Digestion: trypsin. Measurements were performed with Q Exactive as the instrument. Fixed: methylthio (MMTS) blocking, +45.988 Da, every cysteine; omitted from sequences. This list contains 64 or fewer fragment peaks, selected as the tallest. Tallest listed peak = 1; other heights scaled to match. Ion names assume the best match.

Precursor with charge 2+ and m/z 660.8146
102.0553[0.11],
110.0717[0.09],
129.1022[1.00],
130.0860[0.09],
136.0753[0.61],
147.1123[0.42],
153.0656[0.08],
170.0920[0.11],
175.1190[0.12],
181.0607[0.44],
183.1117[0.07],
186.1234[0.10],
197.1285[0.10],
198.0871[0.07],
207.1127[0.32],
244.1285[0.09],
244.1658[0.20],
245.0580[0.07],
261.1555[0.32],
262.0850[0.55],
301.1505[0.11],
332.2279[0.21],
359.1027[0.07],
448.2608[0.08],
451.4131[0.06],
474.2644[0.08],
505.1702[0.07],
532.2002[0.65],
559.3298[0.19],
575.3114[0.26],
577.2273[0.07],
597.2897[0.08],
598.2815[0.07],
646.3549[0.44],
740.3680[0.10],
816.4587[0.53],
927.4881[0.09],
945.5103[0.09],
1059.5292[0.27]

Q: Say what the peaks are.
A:
mz,ion
147.11,y1 +K
261.16,y2 +N
474.26,y4 +NV
575.31,y5 +T
646.35,y6 +A
816.46,y8 +GL
945.51,y9 +E
1059.53,y10 +N
262.09,b2 +NM[Oxidation]
505.17,b4 +NE
129.10,y1-18
130.09,y1-17
244.13,y2-17
927.49,y9-18
198.09,b2-64
245.06,b2-17
359.10,b3-17
102.06,imm E

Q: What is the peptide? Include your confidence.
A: NM[Oxidation]NEGLATNVNK (99%)

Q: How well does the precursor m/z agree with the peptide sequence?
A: Computed m/z 660.8143, giving +0.5 ppm error.

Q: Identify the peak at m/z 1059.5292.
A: Ion y10 is the peak at m/z 1059.5292: the last 10 residues (NEGLATNVNK), charge 1+.

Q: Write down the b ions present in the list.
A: b2 and b4.